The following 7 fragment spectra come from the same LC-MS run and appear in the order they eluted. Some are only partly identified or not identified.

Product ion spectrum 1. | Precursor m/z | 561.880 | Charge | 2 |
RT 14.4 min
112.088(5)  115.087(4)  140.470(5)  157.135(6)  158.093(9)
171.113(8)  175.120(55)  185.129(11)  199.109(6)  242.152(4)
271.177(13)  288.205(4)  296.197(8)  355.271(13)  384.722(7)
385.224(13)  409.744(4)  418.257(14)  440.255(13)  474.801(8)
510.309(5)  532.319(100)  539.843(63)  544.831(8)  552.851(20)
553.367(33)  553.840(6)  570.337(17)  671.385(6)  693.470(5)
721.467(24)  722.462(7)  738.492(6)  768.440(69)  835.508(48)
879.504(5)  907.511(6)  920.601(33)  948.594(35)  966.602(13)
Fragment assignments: -
Peptide candidates: unknown

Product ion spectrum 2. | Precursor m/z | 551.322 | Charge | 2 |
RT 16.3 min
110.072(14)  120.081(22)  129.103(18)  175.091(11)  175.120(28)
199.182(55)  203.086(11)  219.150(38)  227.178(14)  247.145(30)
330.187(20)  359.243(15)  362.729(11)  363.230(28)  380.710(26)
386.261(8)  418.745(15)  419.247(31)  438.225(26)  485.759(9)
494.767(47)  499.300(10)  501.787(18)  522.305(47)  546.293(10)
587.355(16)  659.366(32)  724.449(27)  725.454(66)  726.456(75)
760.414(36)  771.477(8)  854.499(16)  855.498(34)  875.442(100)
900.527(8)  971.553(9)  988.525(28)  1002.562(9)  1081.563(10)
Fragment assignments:
* 875.442 = y8
* 199.182 = a2
* 494.767 = y9^2
* 760.414 = y7
* 988.525 = y9
* 175.120 = y1
* 380.710 = y7^2
* 438.225 = y8^2
* 485.759 = y9-H2O^2
Peptide candidates:
  ILDMARGGLR (0.45)

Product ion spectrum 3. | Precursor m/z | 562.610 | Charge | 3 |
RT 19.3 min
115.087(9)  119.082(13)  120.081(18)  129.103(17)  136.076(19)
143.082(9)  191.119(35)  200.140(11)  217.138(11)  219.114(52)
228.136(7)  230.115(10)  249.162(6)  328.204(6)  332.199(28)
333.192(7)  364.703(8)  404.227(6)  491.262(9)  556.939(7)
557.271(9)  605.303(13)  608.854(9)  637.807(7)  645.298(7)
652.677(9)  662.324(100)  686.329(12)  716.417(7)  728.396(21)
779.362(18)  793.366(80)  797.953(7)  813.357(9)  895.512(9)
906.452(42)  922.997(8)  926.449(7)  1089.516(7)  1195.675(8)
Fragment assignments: -
Peptide candidates: none found

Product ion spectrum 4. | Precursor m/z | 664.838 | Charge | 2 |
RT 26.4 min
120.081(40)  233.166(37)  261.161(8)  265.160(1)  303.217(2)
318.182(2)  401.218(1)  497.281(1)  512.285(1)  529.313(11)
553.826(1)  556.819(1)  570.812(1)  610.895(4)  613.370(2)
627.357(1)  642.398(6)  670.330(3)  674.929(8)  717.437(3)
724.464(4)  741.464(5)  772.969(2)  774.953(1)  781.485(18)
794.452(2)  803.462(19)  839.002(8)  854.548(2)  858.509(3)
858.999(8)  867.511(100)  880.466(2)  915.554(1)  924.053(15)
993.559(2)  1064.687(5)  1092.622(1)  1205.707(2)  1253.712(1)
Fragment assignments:
* 120.081 = imm F
Peptide candidates:
  K[+42.0106]DFRSLDSYR (0.60)
Looks chimeric with: FLGDNVQRPLLVLPERK [z=3] - b2 261.161, b3 318.182, y4 529.313, y6 741.464, y7 854.548, y9 1064.687

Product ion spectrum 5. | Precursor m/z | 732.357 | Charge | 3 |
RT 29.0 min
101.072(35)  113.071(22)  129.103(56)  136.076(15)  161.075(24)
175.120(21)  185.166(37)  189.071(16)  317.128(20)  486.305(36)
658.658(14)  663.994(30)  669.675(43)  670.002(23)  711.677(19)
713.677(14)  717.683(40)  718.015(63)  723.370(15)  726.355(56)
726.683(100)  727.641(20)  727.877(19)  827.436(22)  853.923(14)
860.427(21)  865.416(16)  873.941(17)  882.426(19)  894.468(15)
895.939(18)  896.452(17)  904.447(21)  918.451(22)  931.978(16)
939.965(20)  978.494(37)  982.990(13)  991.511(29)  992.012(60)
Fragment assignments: -
Peptide candidates: no confident match

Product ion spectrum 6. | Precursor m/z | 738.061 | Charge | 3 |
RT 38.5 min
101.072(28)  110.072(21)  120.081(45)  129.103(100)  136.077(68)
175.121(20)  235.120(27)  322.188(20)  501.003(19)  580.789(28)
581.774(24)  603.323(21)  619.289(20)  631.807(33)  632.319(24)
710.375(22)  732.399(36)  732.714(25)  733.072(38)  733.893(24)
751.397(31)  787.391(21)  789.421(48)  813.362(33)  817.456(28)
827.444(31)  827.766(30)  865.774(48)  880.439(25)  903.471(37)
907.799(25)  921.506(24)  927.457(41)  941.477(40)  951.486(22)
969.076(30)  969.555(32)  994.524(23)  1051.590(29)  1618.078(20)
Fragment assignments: -
Peptide candidates: no confident match

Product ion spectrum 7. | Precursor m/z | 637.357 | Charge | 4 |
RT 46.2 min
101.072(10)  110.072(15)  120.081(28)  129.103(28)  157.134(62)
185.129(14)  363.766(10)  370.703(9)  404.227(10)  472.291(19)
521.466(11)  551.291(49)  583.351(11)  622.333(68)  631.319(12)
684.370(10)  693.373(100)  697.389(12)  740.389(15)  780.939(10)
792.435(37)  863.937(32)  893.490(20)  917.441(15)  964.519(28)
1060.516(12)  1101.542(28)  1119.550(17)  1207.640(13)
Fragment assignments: -
Peptide candidates: unidentified
Several fragments fit a peptide of similar m/z: ALFDEKGWATVAAFQTR [z=3] - b2 185.129, y3 404.227, y4 551.291, y5 622.333, y6 693.373, y7 792.435, y9 964.519, b10 1119.550

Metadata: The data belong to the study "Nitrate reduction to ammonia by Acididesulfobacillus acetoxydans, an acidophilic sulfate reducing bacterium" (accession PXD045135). This one is from Acididesulfobacillus acetoxydans. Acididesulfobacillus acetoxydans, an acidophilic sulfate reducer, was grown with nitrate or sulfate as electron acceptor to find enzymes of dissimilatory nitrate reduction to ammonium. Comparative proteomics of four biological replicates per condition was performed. Experimental condition: strain: DSM 29876; material: cells; medium: anoxic basal medium with glycerol and yeast extract; time: mid-exponential phase; treatment: sulfate as electron acceptor (20 mM sulfate). Cleavage enzyme: trypsin. Which instrument and fragmentation? Orbitrap Exploris 480 and HCD.